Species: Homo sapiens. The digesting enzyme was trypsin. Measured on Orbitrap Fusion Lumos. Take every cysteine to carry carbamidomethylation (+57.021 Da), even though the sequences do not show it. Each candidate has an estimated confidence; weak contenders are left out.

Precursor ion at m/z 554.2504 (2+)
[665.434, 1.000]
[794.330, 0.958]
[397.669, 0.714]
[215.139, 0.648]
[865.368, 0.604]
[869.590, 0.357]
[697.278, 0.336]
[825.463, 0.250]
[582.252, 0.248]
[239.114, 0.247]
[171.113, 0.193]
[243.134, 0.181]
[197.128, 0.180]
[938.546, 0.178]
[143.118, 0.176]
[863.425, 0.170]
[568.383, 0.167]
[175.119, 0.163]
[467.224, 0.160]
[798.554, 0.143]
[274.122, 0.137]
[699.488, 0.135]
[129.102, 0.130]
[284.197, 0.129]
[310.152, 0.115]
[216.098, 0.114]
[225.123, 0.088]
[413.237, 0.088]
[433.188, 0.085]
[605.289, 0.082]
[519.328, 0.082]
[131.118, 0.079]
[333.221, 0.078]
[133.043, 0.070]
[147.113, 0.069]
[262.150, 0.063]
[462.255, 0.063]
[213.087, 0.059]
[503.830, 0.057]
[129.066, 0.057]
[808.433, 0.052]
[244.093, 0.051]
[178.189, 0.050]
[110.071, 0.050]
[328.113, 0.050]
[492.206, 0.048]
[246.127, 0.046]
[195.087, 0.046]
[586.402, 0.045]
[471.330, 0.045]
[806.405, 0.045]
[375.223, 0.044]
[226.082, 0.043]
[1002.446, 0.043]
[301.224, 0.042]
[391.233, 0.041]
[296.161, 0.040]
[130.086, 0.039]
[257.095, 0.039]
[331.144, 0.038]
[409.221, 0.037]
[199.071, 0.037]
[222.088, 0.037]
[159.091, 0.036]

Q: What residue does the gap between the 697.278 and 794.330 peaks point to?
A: Spacing 97.052 -> proline (P), residue mass 97.053.

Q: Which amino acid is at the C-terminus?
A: Arginine, written R.

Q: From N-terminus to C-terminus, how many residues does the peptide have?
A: The peptide has 9 residues.

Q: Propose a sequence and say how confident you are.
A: EIAPDDYER
Est. probability: 0.99

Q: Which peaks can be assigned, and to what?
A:
* 175.119 = y1
* 467.224 = y3
* 582.252 = y4
* 697.278 = y5
* 794.330 = y6
* 397.669 = y6++
* 865.368 = y7
* 433.188 = y7++
* 243.134 = b2
* 225.123 = b2-H2O
* 296.161 = b3-H2O
* 215.139 = a2
* 213.087 = internal-PD
* 328.113 = internal-PDD
Further peaks fit a co-eluting peptide: AVLCPPPVKK (2+), giving y1 147.113, b2 171.113, b3 284.197, y4 471.330, y5 568.383, y6 665.434, y7 825.463, y8 938.546